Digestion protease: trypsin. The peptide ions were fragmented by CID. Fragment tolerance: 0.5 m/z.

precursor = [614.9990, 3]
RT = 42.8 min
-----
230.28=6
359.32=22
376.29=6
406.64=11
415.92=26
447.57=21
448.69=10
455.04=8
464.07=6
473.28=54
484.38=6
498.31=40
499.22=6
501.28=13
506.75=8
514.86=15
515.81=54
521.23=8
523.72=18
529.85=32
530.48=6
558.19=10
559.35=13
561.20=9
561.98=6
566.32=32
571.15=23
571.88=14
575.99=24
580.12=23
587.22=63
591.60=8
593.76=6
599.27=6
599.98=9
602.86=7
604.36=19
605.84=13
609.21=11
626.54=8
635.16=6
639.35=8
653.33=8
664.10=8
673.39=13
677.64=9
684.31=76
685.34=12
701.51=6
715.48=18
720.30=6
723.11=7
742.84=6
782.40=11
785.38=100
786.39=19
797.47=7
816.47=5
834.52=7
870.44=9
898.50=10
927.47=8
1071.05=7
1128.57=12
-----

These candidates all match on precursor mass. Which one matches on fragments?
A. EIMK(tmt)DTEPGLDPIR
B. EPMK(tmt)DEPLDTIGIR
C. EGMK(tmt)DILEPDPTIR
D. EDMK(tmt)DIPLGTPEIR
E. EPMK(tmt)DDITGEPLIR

E (EPMK(tmt)DDITGEPLIR).

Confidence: near certain, 99%
Matched peaks:
| m/z | ion |
|---|---|
| 415.92 | b5^2 |
| 473.28 | b6^2 |
| 498.31 | y4 |
| 499.22 | y4 13C |
| 529.85 | b7^2 |
| 580.12 | b8^2 |
| 599.98 | b9-H2O^2 |
| 673.39 | b10^2 |
| 684.31 | y6 |
| 685.34 | y6 13C |
| 715.48 | b4 |
| 785.38 | y7 |
| 786.39 | y7 13C |
| 898.50 | y8 |
| 927.47 | b6-H2O |
| 1128.57 | y10 |